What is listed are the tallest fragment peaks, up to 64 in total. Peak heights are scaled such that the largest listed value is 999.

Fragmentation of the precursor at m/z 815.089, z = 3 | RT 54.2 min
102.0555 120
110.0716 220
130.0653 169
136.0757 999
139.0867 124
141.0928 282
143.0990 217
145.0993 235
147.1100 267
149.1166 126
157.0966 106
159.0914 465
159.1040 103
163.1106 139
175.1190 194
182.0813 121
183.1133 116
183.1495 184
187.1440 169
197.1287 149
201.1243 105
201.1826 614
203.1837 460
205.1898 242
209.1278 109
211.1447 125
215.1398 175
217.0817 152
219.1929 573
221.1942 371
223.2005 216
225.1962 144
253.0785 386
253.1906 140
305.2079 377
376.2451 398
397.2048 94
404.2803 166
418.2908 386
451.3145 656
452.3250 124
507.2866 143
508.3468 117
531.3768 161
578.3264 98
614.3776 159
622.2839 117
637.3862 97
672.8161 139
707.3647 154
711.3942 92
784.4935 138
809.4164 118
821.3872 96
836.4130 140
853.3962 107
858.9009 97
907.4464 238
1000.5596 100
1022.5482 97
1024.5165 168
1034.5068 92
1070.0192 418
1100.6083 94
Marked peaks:
y1: 451.3145
y2: 614.3776
y4: 784.4935
y6: 1022.5482
y15++: 1034.5068
b1: 376.2451
b2: 507.2866
b3: 578.3264
b4: 707.3647
b5: 836.4130
b6: 907.4464
parent-NH3+++: 809.4164
Imm-E: 102.0555
Imm-Y: 136.0757
Imm-W: 159.0914
Putative peptide: [iTRAQ8plex]-AMAEEAWQTVSEGLYK[iTRAQ8plex] + a sodium ion in place of a proton (+21.982 Da) (site open) (90%)
From protein: Angiotensin-converting enzyme (C7M84_002895, A0A3R7PPB7)
Location: 188-203
Protein's organism: Penaeus vannamei

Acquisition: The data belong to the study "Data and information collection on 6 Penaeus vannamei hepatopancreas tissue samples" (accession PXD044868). Organism of origin: Penaeus vannamei. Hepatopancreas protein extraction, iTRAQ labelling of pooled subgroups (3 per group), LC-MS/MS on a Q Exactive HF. Protease used: trypsin. Mass spectrometer: Q Exactive HF.